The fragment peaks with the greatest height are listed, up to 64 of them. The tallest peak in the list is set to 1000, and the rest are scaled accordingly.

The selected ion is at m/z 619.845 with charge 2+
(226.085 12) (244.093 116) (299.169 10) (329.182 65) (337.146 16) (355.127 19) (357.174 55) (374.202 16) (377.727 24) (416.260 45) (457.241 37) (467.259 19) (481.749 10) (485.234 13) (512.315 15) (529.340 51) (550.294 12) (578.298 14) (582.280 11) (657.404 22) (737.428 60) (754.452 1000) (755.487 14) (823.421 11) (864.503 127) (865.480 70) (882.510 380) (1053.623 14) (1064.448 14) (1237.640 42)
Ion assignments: y3 = 416.260, y4 = 529.340, y5 = 657.404, y6 = 754.452, y6^2+ = 377.727, y7 = 882.510, b3 = 244.093, b4 = 357.174, b5 = 485.234, b6 = 582.280, b8 = 823.421, y4-17 = 512.315, y6-17 = 737.428, y7-17 = 865.480, b3-18 = 226.085, a4 = 329.182, a5 = 457.241, internal GIQ = 299.169, internal IQPQ = 467.259
Sequence: DAGIQPQLQIR 0.99
Mods: none; Theoretical neutral mass: 1237.6779 Da; Precursor neutral mass: 1237.675 Da

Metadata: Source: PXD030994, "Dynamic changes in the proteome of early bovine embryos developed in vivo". Origin (species): Bos taurus. Sample details: strain: Holstein (donor dams); material: pooled embryos; setting: developed in vivo; time: 8-12 cell stage. Peptides were generated by digestion with trypsin. MS used: timsTOF Pro.